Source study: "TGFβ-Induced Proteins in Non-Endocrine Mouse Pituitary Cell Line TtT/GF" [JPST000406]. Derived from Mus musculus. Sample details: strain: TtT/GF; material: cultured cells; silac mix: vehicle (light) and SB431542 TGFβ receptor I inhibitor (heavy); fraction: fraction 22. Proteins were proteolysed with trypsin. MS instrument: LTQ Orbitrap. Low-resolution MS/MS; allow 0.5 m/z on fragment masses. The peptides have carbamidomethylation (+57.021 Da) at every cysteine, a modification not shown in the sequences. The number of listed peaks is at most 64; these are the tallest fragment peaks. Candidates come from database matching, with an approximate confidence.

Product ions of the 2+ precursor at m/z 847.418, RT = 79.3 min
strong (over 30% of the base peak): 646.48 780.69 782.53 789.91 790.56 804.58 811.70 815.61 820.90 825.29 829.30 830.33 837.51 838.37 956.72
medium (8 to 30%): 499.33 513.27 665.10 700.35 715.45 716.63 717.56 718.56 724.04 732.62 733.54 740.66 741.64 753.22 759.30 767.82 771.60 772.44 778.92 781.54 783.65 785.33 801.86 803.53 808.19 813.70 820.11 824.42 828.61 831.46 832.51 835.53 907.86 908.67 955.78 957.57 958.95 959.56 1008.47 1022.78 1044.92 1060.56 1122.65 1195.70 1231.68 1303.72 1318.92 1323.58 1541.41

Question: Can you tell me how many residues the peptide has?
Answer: A total of 15 residues.

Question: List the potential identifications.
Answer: {"DPYSGNTISLFQAM(+15.99)K(+6.02)": "strong, 90%"}

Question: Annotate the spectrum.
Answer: y(4) (499.33), y(5) (646.48), y(13)²⁺ or y(6)-H2O (741.64), y(6) (759.30), y(14)²⁺ (789.91), y(7)-H2O (828.61), p-H2O²⁺ (838.37), y(8) (959.56), y(9) (1060.56), b(11) (1195.70), y(11) (1231.68), y(12) (1318.92), b(12) (1323.58)